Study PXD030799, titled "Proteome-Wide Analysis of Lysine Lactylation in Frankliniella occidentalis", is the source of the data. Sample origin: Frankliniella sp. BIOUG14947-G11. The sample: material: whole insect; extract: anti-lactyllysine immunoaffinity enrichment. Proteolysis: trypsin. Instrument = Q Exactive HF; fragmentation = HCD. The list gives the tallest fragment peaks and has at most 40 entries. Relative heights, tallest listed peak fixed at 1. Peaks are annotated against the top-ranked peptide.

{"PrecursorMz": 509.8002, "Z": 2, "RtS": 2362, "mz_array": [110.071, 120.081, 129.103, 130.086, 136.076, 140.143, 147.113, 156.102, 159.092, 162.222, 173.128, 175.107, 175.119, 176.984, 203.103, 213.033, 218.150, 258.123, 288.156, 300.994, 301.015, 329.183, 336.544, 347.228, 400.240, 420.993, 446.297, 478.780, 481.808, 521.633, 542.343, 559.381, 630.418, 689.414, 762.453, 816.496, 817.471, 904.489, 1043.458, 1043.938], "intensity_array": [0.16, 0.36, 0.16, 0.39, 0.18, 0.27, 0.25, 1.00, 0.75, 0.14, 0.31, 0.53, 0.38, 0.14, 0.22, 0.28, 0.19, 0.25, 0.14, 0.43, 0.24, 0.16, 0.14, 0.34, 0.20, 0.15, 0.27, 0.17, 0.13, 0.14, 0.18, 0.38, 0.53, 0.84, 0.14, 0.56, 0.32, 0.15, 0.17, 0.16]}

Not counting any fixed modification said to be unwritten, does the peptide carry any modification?
Reportable modification: yes; lactylation on K7.

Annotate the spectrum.
147.11 (y1) | 347.23 (y2) | 446.30 (y3) | 559.38 (y4) | 630.42 (y5) | 816.50 (y6) | 203.10 (b2) | 129.10 (y1-H2O) | 130.09 (y1-NH3) | 400.24 (y6-NH3^2) | 175.11 (a2) | 159.09 (imm. W)

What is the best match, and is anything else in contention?
TTWAIVK[Lactyl]K, 90%

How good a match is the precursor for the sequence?
The mass error is 0.0 ppm, as the calculated m/z is 509.8002.

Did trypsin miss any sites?
There are none.

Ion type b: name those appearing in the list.
b2.